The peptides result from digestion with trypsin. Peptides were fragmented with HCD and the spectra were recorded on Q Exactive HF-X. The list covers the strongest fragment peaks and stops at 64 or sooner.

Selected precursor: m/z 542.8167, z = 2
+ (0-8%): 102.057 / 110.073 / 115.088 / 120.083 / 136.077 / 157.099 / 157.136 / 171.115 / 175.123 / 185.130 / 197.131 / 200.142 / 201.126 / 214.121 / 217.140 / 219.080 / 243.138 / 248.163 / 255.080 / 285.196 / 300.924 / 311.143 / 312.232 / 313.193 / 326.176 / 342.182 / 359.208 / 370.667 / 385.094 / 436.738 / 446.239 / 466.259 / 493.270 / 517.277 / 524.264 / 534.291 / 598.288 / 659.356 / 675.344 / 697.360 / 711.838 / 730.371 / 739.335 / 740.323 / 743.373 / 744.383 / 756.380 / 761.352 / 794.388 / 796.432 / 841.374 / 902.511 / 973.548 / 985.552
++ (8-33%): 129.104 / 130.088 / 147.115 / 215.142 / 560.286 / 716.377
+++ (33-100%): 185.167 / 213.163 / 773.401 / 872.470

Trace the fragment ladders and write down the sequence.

The precursor's neutral mass is 1083.619 Da, given m/z 542.8167 and charge 2+.

y series read C-terminus first; origin at water plus a proton (19.018):
y1 175.123: +156.105 = R
y3 359.208: +184.085 = a mass that would fit P + S
y4 446.239: +87.031 = S
y5 560.286: +114.047 = N
y6 659.356: +99.070 = V
y7 716.377: +57.021 = G
y8 773.401: +57.024 = G
y9 872.470: +99.069 = V
y10 985.552: +113.082 = L/I
Delta (MH+ - last y): 99.07 = V

We read the b series from the N-terminus, starting from a proton (1.007):
b2 213.163: +212.156 = a mass that would fit L/I + V
b3 312.232: +99.069 = V

Together the steps give VLVGGVNS(184.085 Da)R, with each open stretch written as its mass. L stands for leucine or isoleucine, which have the same mass.

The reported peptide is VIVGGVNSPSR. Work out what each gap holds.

184.085 Da is PS, whose residues add up to 184.085.
Peptide mass: 1083.604 Da (calculated).

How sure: very strong
Marked peaks: a2 (185.167) | y9 (872.470) | y8 (773.401) | b2 (213.163) | int(VG-CO) (129.104) | y5 (560.286) | y7 (716.377) | y3 (359.208) | int(VG) (157.099) | y4 (446.239) | y9 2+ (436.738) | y1 (175.123) | int(VN) (214.121) | y6 (659.356) | int(VGGV) (313.193) | b3 (312.232) | y3-NH3 (342.182) | y10 (985.552) | y8-NH3 (756.380)